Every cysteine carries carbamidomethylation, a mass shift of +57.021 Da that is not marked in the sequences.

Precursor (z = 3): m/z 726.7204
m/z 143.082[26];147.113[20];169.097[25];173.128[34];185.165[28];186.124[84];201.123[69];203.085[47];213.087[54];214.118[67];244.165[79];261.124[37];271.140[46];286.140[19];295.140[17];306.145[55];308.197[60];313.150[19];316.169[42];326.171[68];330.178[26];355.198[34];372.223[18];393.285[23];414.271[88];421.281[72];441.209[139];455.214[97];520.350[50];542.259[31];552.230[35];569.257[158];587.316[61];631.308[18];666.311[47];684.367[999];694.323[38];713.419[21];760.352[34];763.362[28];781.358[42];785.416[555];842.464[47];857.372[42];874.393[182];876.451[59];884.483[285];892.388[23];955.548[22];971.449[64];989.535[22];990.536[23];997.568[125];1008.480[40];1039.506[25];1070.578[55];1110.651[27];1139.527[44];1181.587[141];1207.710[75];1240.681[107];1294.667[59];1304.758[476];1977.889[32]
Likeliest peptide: AAYPDLENPPLIVTPSQQPK
Confidence in the match: 99%
Modifications: none
Elemental formula: C99H156N24O31
Monoisotopic mass: 2177.1368 Da
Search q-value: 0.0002
Residues whose order the peaks leave open: P4-L6, S16-Q17
Assignments:
b2+: 143.082
y1+: 147.113
int. VT-CO: 173.128
int. VT: 201.123
int. PD: 213.087
y2+: 244.165
int. YP: 261.124
int. TPS: 286.140
int. PSQ-H2O: 295.140
b3+: 306.145
int. PPL: 308.197
int. PSQ: 313.150
int. PDL: 326.171
y3-NH3+: 355.198
y3+: 372.223
int. PPLI: 421.281
int. PSQQ: 441.209
int. PDLE: 455.214
int. PPLIV: 520.350
int. PDLEN: 569.257
y5+: 587.316
b6+: 631.308
int. PDLENP: 666.311
y6+: 684.367
b7+: 760.352
y7+: 785.416
b8-NH3+: 857.372
b8+: 874.393
y8+: 884.483
b9+: 971.449
y9+: 997.568
y10+: 1110.651
b11+: 1181.587
y11+: 1207.710
b12+: 1294.667
y12+: 1304.758

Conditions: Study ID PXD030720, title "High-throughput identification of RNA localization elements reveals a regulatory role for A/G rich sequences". This one is from Mus musculus. Protease for the digest: trypsin. Mass spectrometer: Q Exactive HF. Note that fragments of known charge are reported as if singly charged.